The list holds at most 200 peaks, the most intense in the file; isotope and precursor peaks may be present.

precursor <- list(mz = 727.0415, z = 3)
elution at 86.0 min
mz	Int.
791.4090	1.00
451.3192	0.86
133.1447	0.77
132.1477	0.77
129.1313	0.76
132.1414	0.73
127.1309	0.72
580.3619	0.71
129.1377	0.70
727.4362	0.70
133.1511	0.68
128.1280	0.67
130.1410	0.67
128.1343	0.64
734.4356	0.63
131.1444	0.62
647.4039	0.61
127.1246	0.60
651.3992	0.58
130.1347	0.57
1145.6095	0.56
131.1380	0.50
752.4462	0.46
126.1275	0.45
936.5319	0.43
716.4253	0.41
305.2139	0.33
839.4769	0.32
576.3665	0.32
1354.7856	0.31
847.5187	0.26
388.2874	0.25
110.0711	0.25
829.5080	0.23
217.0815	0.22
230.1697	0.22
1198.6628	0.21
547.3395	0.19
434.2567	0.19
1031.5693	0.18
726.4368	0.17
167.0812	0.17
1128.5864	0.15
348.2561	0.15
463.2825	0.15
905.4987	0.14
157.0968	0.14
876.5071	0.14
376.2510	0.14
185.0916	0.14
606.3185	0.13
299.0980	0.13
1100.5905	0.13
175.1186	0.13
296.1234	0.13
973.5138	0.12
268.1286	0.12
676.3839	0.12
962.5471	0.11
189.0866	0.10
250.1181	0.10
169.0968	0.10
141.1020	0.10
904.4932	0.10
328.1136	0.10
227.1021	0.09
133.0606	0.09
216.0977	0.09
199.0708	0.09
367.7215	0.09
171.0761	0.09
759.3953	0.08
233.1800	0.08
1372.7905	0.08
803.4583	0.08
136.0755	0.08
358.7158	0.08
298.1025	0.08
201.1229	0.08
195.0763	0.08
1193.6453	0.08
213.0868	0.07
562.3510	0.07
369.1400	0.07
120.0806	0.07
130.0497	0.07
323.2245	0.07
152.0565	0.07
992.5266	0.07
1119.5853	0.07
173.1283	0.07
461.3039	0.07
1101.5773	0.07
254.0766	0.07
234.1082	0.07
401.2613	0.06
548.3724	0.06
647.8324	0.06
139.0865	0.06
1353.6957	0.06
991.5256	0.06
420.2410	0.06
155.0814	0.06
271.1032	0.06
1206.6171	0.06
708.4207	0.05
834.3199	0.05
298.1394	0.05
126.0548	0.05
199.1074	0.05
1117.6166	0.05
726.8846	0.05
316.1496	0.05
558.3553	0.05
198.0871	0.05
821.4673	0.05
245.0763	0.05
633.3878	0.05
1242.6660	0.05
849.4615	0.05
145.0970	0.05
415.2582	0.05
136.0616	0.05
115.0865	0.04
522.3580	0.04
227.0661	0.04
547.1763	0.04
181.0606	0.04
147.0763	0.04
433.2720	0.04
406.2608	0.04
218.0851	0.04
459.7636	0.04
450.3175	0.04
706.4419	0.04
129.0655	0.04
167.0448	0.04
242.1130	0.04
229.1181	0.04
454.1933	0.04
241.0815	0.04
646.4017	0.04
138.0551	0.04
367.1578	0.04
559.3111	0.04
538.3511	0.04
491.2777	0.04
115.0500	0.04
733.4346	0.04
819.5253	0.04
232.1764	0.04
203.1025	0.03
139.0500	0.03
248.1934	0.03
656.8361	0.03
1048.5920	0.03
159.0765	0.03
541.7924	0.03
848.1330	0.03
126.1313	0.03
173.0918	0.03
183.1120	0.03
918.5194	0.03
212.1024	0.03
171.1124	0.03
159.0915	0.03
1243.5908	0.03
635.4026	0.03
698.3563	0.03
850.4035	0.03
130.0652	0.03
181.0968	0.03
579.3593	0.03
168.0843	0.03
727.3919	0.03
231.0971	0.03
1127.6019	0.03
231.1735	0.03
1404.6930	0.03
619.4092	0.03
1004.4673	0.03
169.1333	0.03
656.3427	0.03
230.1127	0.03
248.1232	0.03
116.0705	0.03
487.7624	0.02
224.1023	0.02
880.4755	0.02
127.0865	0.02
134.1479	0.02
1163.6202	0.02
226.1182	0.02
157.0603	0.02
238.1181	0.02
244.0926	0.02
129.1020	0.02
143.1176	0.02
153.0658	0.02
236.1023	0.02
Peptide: (tmtpro)-ASLASLDS(ph)NPSTAEK(tmtpro), 0.99
Modifications: a TMTpro tag on the N-terminus, phosphorylation on S8 and a TMTpro tag on K15
Molecular formula: C77[13C]14H154N19[15N]4O35P
Matched intensity: 65%
Backbone bonds with an ion: 13 of 14
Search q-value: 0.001
Protein's organism: Rattus norvegicus
Measured neutral mass: 2178.103 Da
Residues whose order the peaks leave open: S8-N9
Peaks accounted for: tag reporter = 126.1275; tag reporter = 126.1313; tag reporter = 127.1246; tag reporter = 127.1309; tag reporter = 128.1280; tag reporter = 128.1343; tag reporter = 129.1313; tag reporter = 129.1377; tag reporter = 130.1347; tag reporter = 130.1410; tag reporter = 131.1380; tag reporter = 131.1444; tag reporter = 132.1414; tag reporter = 132.1477; tag reporter = 133.1447; tag reporter = 133.1511; tag reporter = 134.1479; internal TA-CO = 145.0970; internal TA-H2O = 155.0814; internal PS-CO = 157.0968; internal AS = 159.0765; internal PS-H2O = 167.0812; internal PS-H2O isotope = 168.0843; internal ST-H2O = 171.0761; internal TA = 173.0918; internal SL-CO = 173.1283; internal SL-H2O = 183.1120; internal PS = 185.0916; internal ST = 189.0866; internal SL = 201.1229; internal NP = 212.1024; internal LD = 229.1181; internal SLD-H2O = 298.1394; intact tag = 305.2139; internal SLD = 316.1496; a1 = 348.2561; y4-H2O 2+ = 367.7215; b1 = 376.2510; y5 2+ = 420.2410; y1 = 451.3192; y6-H2O 2+ = 459.7636; b2 = 463.2825; a3 = 548.3724; b3-H2O = 558.3553; y2-H2O = 562.3510; b3 = 576.3665; y2 = 580.3619; a4 = 619.4092; y3-H2O = 633.3878; b4 = 647.4039; y3 = 651.3992; a5 = 706.4419; b5-H2O = 716.4253; b5 = 734.4356; y4 = 752.4462; a6 = 819.5253; y5-H2O = 821.4673; b6-H2O = 829.5080; y5 = 839.4769; b6 = 847.5187; y13-NH3 2+ = 850.4035; y6-H2O = 918.5194; y6 = 936.5319; b7 = 962.5471; b8-H3PO4 = 1031.5693; y8-H3PO4 = 1119.5853; b9-H3PO4 = 1145.6095; b10-H3PO4 = 1242.6660; b9 = 1243.5908

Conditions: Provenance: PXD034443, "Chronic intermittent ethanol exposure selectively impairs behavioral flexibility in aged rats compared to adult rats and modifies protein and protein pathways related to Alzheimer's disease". Sample organism: Rattus norvegicus. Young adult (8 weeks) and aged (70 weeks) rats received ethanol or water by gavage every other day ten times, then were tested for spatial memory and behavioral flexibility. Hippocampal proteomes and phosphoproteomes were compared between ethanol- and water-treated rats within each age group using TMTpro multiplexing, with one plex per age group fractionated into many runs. Experimental condition: material: hippocampus; time: aged (70 weeks old at start); extract: phosphopeptide enrichment; tmt mix: ethanol gavage and water gavage rats; fraction: 11. enzyme=trypsin. MS instrument: Q Exactive HF.